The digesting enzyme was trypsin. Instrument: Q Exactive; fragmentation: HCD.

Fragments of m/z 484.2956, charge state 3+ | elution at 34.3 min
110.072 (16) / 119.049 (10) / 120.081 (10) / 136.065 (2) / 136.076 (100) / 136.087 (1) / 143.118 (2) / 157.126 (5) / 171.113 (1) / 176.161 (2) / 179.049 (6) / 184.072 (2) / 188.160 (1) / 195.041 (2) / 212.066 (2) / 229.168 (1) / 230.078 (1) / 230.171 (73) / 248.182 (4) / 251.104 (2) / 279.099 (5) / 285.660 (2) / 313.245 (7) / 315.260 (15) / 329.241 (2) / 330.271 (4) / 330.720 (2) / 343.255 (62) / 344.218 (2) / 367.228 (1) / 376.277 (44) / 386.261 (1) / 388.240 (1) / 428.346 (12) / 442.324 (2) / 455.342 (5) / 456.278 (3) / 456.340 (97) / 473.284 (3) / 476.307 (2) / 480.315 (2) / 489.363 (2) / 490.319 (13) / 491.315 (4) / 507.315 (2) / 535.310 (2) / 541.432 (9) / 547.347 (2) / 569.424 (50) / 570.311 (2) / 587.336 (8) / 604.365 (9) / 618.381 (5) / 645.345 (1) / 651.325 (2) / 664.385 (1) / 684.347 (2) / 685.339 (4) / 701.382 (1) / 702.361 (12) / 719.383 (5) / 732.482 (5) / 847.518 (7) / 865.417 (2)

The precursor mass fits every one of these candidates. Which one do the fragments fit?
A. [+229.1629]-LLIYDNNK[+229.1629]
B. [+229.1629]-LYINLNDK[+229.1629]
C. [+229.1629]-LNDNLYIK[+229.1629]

Answer: A, [+229.1629]-LLIYDNNK[+229.1629]. b and y ions matched in the spectrum: 9 for A, 3 for B and 3 for C.

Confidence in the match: 0.99
Peaks accounted for: 376.277 [y1] | 490.319 [y2] | 604.365 [y3] | 719.383 [y4] | 343.255 [b1] | 456.340 [b2] | 569.424 [b3] | 732.482 [b4] | 847.518 [b5] | 473.284 [y2-NH3] | 587.336 [y3-NH3] | 701.382 [y4-H2O] | 702.361 [y4-NH3] | 865.417 [y5-NH3] | 315.260 [a1] | 428.346 [a2] | 541.432 [a3] | 230.078 [internal-DN] | 251.104 [internal-YD-CO] | 279.099 [internal-YD] | 136.076 [imm Y] | 230.171 [tag ion]